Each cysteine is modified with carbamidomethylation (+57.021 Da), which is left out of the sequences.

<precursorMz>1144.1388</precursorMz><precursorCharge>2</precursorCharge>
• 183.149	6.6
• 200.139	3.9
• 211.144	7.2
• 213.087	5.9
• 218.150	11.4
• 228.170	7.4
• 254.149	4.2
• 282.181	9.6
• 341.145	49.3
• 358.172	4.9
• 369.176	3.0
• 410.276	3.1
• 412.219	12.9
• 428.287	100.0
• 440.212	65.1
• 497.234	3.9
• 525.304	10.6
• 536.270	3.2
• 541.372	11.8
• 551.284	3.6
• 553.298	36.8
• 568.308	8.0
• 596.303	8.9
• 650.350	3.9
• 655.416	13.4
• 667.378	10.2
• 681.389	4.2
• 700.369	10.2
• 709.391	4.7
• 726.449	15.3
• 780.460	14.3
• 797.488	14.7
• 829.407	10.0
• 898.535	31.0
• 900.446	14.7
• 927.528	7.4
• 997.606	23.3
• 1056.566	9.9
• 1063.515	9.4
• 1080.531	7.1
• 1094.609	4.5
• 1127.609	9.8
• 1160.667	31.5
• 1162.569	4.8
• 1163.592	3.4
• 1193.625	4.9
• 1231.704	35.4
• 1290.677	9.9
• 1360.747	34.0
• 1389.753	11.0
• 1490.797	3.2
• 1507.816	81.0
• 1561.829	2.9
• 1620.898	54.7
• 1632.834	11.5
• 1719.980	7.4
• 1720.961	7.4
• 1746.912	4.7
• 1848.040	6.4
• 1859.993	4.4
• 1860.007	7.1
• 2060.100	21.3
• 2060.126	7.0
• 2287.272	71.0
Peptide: VKPDQVIFEAYVTAANLPLAK
Confidence: 99%
Theoretical neutral mass: 2286.2624 Da | Mass error: +0.3 ppm | Cleavages seen: 17 of 20
Ions assigned: y2-H2O 200.139; b2-NH3 211.144; PD internal 213.087; y2 218.150; b2 228.170; PLA internal 282.181; PDQ internal 341.145; TAAN internal 358.172; y4-H2O 410.276; y4 428.287; PDQV internal 440.212; y5 541.372; b5-NH3 551.284; PDQVI internal 553.298; b5 568.308; b6-NH3 650.350; y6 655.416; b6 667.378; PDQVIF internal 700.369; y7 726.449; b7 780.460; y8 797.488; y9 898.535; b8 927.528; y10 997.606; b9 1056.566; y20^2 1094.609; b10 1127.609; y11 1160.667; y12 1231.704; b11 1290.677; y13 1360.747; b12 1389.753; b13 1490.797; y14 1507.816; b14 1561.829; y15 1620.898; y16 1719.980; b16 1746.912; y17 1848.040; b17 1859.993; y19 2060.100; precursor 2287.272

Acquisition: Species sampled: Nitrososphaera viennensis EN76. Experimental condition: strain: EN76; material: cells; treatment: copper limitation (TETA chelator); time: 13 days; extract: TRIzol protein extract. Proteins were digested with trypsin. MS/MS acquired on Q Exactive Plus. Fragments with a clear isotope pattern were recalculated as singly charged ions.